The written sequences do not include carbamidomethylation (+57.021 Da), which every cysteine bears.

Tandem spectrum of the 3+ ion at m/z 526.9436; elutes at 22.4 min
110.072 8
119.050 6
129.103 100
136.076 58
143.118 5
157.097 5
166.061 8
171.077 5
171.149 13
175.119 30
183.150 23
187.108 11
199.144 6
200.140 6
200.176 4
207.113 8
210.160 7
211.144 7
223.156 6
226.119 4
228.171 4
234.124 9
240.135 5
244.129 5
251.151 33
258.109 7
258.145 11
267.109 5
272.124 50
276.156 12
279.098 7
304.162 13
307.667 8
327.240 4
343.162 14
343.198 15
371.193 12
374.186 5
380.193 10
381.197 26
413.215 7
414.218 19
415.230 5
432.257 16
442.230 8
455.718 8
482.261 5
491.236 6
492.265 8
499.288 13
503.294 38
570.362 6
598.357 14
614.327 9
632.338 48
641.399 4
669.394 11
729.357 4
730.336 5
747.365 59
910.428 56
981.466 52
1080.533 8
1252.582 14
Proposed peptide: KVVGDVAYDEAKER (prob. 99%)
Mods: none
Calculated mass: 1577.8049 Da
Precursor error: +2.6 ppm
Bond coverage: 11 of 13
From protein: C-1-tetrahydrofolate synthase, cytoplasmic (Mthfd1, Q922D8)
Position in protein: 251-264
Taxon: Mus musculus
Order not fixed by the main ion series: K1-V2, G4-D5
Fragment annotation: {"175.119": "y(1)", "304.162": "y(2)", "432.257": "y(3)", "503.294": "y(4)", "632.338": "y(5)", "747.365": "y(6)", "374.186": "y(6)(2+)", "910.428": "y(7)", "455.718": "y(7)(2+)", "981.466": "y(8)", "491.236": "y(8)(2+)", "1080.533": "y(9)", "1252.582": "y(11)", "228.171": "b(2)", "327.240": "b(3)", "499.288": "b(5)", "598.357": "b(6)", "669.394": "b(7)", "415.230": "y(3)-NH3", "614.327": "y(5)-H2O", "307.667": "y(5)-H2O(2+)", "729.357": "y(6)-H2O", "730.336": "y(6)-NH3", "210.160": "b(2)-H2O", "211.144": "b(2)-NH3", "482.261": "b(5)-NH3", "200.176": "a(2)", "570.362": "a(6)", "641.399": "a(7)", "129.103": "internal VG-CO", "157.097": "internal VG", "171.149": "internal VV-CO", "199.144": "internal VV", "200.140": "internal AK", "240.135": "internal KE-H2O", "258.145": "internal KE", "272.124": "internal VGD", "279.098": "internal YD", "343.162": "internal GDVA", "371.193": "internal VVGD", "136.076": "immonium Y"}

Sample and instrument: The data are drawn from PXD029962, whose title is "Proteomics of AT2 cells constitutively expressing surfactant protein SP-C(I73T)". Material from Mus musculus was analysed. The sample: strain: C57BL/6J; material: isolated lung alveolar type 2 cells; genotype: wild type (WT/CreERT). For digestion, trypsin was used. The spectra come from Q Exactive HF, and fragmentation was by HCD.